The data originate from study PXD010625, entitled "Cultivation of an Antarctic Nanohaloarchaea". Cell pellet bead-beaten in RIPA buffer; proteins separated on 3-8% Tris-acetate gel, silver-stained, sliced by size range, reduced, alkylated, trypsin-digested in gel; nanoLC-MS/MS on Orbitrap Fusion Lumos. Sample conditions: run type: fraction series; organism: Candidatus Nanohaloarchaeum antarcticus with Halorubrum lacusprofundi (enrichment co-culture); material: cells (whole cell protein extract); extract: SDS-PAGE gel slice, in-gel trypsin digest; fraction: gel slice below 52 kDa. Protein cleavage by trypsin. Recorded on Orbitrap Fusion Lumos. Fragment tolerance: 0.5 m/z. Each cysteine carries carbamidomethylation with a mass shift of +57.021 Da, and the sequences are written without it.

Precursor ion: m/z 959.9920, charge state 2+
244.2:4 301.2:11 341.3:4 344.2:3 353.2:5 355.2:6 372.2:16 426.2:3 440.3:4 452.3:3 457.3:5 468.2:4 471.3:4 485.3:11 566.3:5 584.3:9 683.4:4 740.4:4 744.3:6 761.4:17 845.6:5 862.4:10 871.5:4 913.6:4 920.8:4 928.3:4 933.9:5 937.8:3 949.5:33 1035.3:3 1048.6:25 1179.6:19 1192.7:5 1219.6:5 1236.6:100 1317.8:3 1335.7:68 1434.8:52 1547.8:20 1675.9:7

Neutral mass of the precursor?
The m/z less the proton mass (1.00728), all multiplied by 2, is 1917.969 Da.

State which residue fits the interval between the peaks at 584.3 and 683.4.
The interval measures 99.1 and matches valine (V), residue mass 99.1.

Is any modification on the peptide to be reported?
None.

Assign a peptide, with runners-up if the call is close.
DQGAIVVGMVSTPFNVER - 99%

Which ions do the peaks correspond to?
244.2 b2
301.2 b3
344.2 a4
355.2 b4-NH3
372.2 b4
457.3 a5
468.2 b5-NH3
485.3 b5
566.3 b6-H2O
584.3 b6
683.4 b7
740.4 b8
744.3 y6-NH3
761.4 y6
845.6 y7-NH3
862.4 y7
871.5 b9
949.5 y8
1048.6 y9
1179.6 y10
1219.6 y11-NH3
1236.6 y11
1317.8 y12-H2O
1335.7 y12
1434.8 y13
1547.8 y14
1675.9 y16